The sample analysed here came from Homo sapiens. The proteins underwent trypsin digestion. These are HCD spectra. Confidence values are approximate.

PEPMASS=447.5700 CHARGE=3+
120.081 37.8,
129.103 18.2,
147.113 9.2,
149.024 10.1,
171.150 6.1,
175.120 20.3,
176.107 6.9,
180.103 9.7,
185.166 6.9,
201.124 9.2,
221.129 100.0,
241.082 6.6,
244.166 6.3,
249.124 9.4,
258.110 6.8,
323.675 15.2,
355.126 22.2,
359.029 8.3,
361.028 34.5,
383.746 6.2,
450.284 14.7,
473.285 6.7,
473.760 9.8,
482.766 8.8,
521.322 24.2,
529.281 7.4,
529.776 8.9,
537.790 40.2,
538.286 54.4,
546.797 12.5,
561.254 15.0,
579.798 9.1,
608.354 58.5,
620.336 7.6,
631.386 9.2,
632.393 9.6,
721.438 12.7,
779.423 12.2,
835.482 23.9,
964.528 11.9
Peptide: TFQENLSAFKR
Assignment confidence: very strong
Other possibilities: none found
Mods: none
Monoisotopic mass: 1339.6884 Da
Precursor mass error: -0.2 ppm
Bond coverage: 9 of 10
Neutral mass: 1339.688 Da
Residues the ladder does not order: F9-K10
Labelled peaks: 120.081 -> F immonium; 175.120 -> y1; 201.124 -> int LS; 221.129 -> a2; 249.124 -> b2; 258.110 -> int QE; 450.284 -> y3; 473.760 -> y8-H2O++; 482.766 -> y8++; 521.322 -> y4; 537.790 -> y9-H2O++; 538.286 -> y9-NH3++; 546.797 -> y9++; 608.354 -> y5; 620.336 -> y10++; 721.438 -> y6; 835.482 -> y7; 964.528 -> y8